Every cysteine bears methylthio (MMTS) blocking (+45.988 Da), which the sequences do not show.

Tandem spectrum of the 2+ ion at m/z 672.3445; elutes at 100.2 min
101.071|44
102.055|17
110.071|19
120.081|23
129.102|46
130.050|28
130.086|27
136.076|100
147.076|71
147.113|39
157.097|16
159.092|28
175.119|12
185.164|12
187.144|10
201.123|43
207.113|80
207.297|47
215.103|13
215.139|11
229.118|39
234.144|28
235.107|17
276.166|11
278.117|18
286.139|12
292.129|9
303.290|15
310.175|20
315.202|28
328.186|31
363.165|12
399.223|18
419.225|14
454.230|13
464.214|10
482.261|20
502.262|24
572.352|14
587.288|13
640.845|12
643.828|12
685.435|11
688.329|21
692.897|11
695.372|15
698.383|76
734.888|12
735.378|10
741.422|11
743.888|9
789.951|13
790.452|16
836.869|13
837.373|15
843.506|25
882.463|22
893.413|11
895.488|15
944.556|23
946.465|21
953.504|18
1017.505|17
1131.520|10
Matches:
* VGEYSLYIGQSK (99%)
Chemical formula: C61H94N14O20; Calculated monoisotopic mass: 1342.6769 Da; Mass error: -1.8 ppm; Intensity explained: 26%; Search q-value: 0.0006; Protein: Serum amyloid P-component (Apcs, P12246); Protein's organism: Mus musculus; Neutral mass: 1342.674 Da
Fragment assignments: immonium Y = 136.076, a2 = 129.102, immonium Q = 101.071, y1 = 147.113, y2 = 234.144, y1-NH3 = 130.086, immonium E = 102.055, y7-H2O = 790.452, b2 = 157.097, y8 = 895.488, y6 = 695.372, y4 = 419.225, b3 = 286.139

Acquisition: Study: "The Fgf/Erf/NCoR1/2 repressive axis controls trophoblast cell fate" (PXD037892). Derived from Mus musculus. Sample conditions: strain: TSGFP trophoblast stem cell line; material: trophoblast stem cells; genotype: Tbl1x-3xFlag overexpression; treatment: PD0325901; dose: 3 µM; extract: anti-FLAG co-immunoprecipitation of nuclear extract, on-bead digest; method: Q Exactive HF. Digestion protease: trypsin. How were the ions fragmented? By HCD.